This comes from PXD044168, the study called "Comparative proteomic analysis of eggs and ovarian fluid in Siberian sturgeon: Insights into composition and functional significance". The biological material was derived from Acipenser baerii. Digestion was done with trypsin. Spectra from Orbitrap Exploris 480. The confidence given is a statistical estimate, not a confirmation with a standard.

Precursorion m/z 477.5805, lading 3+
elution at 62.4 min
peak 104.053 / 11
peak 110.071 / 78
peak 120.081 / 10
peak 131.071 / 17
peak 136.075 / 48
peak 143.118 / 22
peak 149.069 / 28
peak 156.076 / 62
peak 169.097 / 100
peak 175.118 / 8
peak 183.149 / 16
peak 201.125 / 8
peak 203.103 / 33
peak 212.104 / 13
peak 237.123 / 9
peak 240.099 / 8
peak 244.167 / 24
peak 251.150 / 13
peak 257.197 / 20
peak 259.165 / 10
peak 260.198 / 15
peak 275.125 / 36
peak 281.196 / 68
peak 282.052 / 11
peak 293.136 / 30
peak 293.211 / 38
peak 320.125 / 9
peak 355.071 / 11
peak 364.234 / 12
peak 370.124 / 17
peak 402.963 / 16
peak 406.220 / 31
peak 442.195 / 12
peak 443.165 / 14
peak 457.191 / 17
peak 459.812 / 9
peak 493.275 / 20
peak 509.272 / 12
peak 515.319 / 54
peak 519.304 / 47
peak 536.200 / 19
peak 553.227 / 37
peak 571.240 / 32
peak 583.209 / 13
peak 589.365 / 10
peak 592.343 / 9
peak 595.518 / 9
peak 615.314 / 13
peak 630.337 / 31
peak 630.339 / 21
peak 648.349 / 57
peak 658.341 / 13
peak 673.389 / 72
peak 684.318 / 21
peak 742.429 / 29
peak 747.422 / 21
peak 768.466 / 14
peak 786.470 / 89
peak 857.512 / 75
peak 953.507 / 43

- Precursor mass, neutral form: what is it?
  A neutral mass of 1429.720 Da follows from (m/z − 1.00728) × 3.

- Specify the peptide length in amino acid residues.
  A total of 12 residues.

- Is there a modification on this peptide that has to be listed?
  The answer is no.

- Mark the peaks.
  110.071 H immonium | 156.076 y1 | 212.104 b2 | 275.125 y2-H2O | 293.136 y2 | 364.234 int. ILH | 406.220 y3 | 442.195 b4 | 457.191 int. PETE | 493.275 int. EILH | 519.304 y4 | 553.227 b5-H2O | 571.240 b5 | 630.337 y5-H2O | 648.349 y5 | 684.318 b6 | 747.422 y6

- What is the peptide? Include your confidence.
  NPETEIVEILHH 99%

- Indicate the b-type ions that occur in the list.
  b2, b4, b5 and b6.